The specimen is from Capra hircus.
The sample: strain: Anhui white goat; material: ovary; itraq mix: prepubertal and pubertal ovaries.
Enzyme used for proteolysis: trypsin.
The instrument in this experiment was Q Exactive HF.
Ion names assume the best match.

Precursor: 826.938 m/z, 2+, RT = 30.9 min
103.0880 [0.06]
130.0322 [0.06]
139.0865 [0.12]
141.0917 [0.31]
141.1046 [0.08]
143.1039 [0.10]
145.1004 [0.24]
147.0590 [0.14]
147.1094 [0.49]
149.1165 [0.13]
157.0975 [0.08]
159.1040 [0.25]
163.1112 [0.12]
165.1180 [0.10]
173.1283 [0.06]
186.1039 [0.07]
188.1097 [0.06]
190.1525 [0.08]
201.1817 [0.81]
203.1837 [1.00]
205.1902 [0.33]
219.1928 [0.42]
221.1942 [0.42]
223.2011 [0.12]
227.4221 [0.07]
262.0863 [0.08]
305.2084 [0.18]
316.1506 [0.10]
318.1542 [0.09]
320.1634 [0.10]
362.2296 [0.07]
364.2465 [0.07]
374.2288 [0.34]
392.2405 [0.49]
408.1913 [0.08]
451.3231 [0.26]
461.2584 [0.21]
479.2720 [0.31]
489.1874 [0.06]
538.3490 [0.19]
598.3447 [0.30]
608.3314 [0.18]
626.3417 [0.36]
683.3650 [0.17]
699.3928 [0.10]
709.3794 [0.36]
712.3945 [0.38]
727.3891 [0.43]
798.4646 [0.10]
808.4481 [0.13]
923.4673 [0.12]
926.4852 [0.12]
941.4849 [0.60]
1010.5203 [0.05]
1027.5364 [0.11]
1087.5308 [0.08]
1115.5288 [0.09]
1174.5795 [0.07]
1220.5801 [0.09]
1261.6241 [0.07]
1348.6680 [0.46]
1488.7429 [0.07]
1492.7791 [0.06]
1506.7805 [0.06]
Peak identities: tag ion = 305.2084 | int. TVD = 316.1506 | a1 = 364.2465 | b1 = 392.2405 | y1 = 451.3231 | b2-H2O = 461.2584 | b2 = 479.2720 | y2 = 538.3490 | a3 = 598.3447 | b3-H2O = 608.3314 | b3 = 626.3417 | a4 = 699.3928 | b4-H2O = 709.3794 | y3 = 712.3945 | b4 = 727.3891 | b5-H2O = 808.4481 | b6-H2O = 923.4673 | y5 = 926.4852 | b6 = 941.4849 | y6-NH3 = 1010.5203 | y6 = 1027.5364 | a7 = 1087.5308 | b7 = 1115.5288 | y8 = 1261.6241
Proposed sequence: [iTRAQ8plex]-SSFTVDC[Propionamide]SK[iTRAQ8plex]
Conf.: 0.90
Elemental formula: C57[13C]14H117N17[15N]2O23S
Cleavages seen: 7 of 8
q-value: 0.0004
Protein: Filamin A (FLNA, A0A452E7C9)
Location: 2576-2584
Observed mass: 1651.861 Da
Order taken from the database: V5-D6